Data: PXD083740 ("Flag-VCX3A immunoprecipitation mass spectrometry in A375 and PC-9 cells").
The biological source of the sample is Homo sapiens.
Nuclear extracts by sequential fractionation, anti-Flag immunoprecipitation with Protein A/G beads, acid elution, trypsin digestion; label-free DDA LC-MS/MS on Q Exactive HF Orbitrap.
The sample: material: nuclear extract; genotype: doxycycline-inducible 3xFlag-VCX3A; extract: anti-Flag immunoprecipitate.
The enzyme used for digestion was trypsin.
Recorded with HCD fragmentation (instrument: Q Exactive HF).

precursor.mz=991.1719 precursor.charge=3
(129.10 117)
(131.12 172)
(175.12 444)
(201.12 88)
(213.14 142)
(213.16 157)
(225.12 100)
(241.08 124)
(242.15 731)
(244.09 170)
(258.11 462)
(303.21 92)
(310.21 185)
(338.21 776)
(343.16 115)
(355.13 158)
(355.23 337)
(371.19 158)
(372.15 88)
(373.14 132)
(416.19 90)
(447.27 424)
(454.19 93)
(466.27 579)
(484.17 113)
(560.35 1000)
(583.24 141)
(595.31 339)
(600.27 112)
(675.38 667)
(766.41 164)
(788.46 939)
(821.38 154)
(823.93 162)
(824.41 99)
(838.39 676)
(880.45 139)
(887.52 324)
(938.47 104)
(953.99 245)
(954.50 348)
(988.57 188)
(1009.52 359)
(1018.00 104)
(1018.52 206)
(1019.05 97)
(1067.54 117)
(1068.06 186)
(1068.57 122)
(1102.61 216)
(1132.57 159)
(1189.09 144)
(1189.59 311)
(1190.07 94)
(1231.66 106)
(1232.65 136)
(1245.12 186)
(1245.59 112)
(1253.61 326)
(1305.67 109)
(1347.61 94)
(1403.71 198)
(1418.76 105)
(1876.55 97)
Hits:
#1 [-17.0265]-QLLQENEVQFLDKGDENTVIDLGSKR - 0.99
Modified residues: cyclisation to pyroglutamate on the N-terminus
Calculated mass: 2970.4934 Da
Precursor mass error: +0.1 ppm
Backbone bonds with an ion: 20 of 25
Organism: Homo sapiens
Measured neutral mass: 2970.494 Da
Residues the ladder does not order: Q1-L2, N6-E7, V8-Q9, G14-D15, G23-S24
Interpreted peaks:
(129.10 117) n/a
(131.12 172) n/a
(175.12 444) y1
(201.12 88) internal-TV
(213.14 142) n/a
(213.16 157) internal-VI
(225.12 100) b2
(241.08 124) n/a
(242.15 731) internal-LQ
(244.09 170) internal-EN
(258.11 462) internal-QE
(303.21 92) y2
(310.21 185) a3
(338.21 776) b3
(343.16 115) internal-NEV
(355.13 158) n/a
(355.23 337) internal-LLQ
(371.19 158) internal-LQE
(372.15 88) internal-QEN
(373.14 132) n/a
(416.19 90) n/a
(447.27 424) y4
(454.19 93) n/a
(466.27 579) b4
(484.17 113) n/a
(560.35 1000) y5
(583.24 141) n/a
(595.31 339) b5
(600.27 112) n/a
(675.38 667) y6
(766.41 164) y14^2+
(788.46 939) y7
(821.38 154) b7-NH3
(823.93 162) y15^2+
(824.41 99) n/a
(838.39 676) b7
(880.45 139) y16^2+
(887.52 324) y8
(938.47 104) n/a
(953.99 245) y17^2+
(954.50 348) n/a
(988.57 188) y9
(1009.52 359) y18-NH3^2+
(1018.00 104) n/a
(1018.52 206) n/a
(1019.05 97) n/a
(1067.54 117) y19^2+
(1068.06 186) n/a
(1068.57 122) n/a
(1102.61 216) y10
(1132.57 159) n/a
(1189.09 144) y21^2+
(1189.59 311) y21^2+ M+1
(1190.07 94) n/a
(1231.66 106) y11
(1232.65 136) n/a
(1245.12 186) y22-NH3^2+
(1245.59 112) n/a
(1253.61 326) y22^2+
(1305.67 109) n/a
(1347.61 94) n/a
(1403.71 198) y13
(1418.76 105) n/a
(1876.55 97) n/a